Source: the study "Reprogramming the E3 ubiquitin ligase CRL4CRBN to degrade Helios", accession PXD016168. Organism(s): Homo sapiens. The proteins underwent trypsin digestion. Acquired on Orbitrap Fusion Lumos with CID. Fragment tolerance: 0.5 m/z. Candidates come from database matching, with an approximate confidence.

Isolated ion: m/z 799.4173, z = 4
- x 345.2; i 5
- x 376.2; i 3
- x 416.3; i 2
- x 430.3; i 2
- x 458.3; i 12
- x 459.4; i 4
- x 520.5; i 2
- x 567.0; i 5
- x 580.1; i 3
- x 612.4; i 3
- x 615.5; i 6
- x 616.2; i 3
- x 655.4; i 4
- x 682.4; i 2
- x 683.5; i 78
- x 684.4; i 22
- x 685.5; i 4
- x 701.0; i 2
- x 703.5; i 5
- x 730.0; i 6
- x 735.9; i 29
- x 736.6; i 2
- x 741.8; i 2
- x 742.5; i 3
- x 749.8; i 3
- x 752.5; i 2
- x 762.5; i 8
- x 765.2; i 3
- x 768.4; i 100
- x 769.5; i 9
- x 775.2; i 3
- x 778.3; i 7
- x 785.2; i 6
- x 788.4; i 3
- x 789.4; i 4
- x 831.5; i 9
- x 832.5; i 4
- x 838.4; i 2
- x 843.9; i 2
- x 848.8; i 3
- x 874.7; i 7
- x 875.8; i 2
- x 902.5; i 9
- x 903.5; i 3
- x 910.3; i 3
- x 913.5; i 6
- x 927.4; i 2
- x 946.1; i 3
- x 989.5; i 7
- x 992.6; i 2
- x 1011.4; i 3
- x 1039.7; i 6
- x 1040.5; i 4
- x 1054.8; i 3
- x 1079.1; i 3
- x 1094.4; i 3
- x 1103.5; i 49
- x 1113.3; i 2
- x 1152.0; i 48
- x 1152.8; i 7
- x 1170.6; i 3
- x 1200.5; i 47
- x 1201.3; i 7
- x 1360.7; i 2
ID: [TMT6plex]-DLPGAIPPPMSAAHQLQAMHAQSAELQR
Conf.: confident, 99%
Close rivals: -
Modified residues: a TMT 6/10/11-plex tag on the N-terminus | Calculated monoisotopic mass: 3193.6328 Da | Precursor mass error: +2.3 ppm | Explained intensity: 75% | Bond coverage: 14 of 27 | Protein match: Arginine-glutamic acid dipeptide repeats protein (RERE, Q9P2R6) | Species: Homo sapiens | Order not shown by the fragments: P3-G4, M10-A18, S23-E25, L26-R28
Assigned peaks: 416.3 is y3 | 703.5 is y6 | 831.5 is y7 | 902.5 is y8 | 1039.7 is y9 | 1170.6 is y10 | 1054.8 is y19++ | 1103.5 is y20++ | 735.9 is y20+++ | 1152.0 is y21++ | 768.4 is y21+++ | 1200.5 is y22++ | 345.2 is b1 | 458.3 is b2 | 612.4 is b4 | 683.5 is b5 | 655.4 is a5 | 762.5 is y21-NH3+++ or y21-H2O+++ | 459.4 is b2 isotope | 684.4 is b5 isotope | 832.5 is y7 isotope | 903.5 is y8 isotope | 1040.5 is y9 isotope